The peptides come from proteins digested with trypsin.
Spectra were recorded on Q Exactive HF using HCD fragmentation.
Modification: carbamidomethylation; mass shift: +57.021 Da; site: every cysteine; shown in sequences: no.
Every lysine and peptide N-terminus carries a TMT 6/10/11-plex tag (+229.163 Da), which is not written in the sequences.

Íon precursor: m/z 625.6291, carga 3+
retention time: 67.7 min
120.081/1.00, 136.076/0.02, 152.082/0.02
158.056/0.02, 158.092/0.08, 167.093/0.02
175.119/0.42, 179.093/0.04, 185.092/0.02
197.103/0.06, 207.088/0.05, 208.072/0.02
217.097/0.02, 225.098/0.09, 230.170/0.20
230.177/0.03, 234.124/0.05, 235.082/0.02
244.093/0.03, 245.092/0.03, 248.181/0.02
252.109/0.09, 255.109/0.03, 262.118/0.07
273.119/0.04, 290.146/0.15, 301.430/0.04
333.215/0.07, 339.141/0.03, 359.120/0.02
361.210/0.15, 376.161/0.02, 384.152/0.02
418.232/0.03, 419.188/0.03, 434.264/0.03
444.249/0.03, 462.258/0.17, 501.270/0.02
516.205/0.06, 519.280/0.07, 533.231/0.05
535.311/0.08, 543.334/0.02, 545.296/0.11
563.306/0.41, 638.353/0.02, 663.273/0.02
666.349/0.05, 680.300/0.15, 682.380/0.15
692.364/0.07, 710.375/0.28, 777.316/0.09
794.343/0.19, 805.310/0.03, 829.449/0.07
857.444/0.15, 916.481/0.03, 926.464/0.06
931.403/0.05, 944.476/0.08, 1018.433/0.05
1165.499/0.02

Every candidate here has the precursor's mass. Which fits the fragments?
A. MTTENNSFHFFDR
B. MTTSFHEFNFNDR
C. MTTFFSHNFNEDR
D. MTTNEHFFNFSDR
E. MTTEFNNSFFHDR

Selected: C, MTTFFSHNFNEDR.

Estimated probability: 99%
Explained peaks:
175.119	y1+
290.146	y2+
419.188	y3+
533.231	y4+
680.300	y5+
794.343	y6+
931.403	y7+
1018.433	y8+
1165.499	y9+
361.210	b1+
462.258	b2+
563.306	b3+
710.375	b4+
857.444	b5+
944.476	b6+
158.092	y1-NH3+
273.119	y2-NH3+
516.205	y4-NH3+
663.273	y5-NH3+
777.316	y6-NH3+
444.249	b2-H2O+
545.296	b3-H2O+
692.364	b4-H2O+
926.464	b6-H2O+
333.215	a1+
434.264	a2+
535.311	a3+
682.380	a4+
829.449	a5+
916.481	a6+
197.103	internal-SH-CO
207.088	internal-SH-H2O
225.098	internal-SH
234.124	internal-NF-CO
244.093	internal-NE
252.109	internal-HN
262.118	internal-NF
339.141	internal-SHN
359.120	internal-NED
376.161	internal-NFN
120.081	immonium F
230.170	intact tag